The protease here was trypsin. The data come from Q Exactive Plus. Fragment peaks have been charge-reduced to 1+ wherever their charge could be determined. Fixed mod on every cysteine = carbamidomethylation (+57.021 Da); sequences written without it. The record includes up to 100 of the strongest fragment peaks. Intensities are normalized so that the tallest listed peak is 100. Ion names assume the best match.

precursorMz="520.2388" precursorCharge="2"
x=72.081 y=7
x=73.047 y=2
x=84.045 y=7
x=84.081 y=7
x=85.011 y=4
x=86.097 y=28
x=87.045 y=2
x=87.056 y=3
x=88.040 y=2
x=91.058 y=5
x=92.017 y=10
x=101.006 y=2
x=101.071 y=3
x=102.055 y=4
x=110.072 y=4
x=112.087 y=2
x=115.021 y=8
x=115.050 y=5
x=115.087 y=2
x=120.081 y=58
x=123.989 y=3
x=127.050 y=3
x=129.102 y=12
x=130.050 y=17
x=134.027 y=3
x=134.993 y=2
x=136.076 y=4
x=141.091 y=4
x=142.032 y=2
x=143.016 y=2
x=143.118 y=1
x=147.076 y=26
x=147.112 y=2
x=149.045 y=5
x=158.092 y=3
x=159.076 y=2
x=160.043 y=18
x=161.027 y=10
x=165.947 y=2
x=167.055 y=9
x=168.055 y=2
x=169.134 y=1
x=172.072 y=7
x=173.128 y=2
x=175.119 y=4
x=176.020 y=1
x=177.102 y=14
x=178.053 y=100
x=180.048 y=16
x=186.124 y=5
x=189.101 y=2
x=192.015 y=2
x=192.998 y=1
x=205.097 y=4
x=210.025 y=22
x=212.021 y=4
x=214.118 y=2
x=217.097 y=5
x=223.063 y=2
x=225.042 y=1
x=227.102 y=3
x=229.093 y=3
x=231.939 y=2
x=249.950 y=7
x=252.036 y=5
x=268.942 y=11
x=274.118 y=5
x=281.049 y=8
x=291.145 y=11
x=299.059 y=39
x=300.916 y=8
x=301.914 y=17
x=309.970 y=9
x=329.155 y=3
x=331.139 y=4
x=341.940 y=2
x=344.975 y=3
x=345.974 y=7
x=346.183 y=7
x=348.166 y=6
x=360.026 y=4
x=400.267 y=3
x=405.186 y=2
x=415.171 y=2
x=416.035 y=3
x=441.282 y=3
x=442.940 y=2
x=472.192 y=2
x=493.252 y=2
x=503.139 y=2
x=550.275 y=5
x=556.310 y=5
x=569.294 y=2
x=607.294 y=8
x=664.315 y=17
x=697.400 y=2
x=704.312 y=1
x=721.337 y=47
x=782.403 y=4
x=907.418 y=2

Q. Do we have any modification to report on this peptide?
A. No, nothing to report.

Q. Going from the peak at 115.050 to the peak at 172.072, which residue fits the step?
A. Taking the difference yields 57.022, in agreement with glycine (G), residue mass 57.021.

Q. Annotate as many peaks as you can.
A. y1 +R = 175.119; y4 +GGG = 346.183; y5 +F = 493.252; y6 +G = 550.275; y7 +G = 607.294; y8 +G = 664.315; y9 +G = 721.337; b2 +GG = 115.050; b3 +G = 172.072; y1-NH3 = 158.092; y4-NH3 = 329.155; y9-NH3 = 704.312; b6-H2O = 415.171; b7-H2O = 472.192; a2 = 87.056; internal GGGG = 229.093; immonium R-NH3 = 112.087; immonium F = 120.081

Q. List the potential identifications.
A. GGGFGGGGFGGGR [confident]

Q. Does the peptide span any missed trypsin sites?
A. No, none.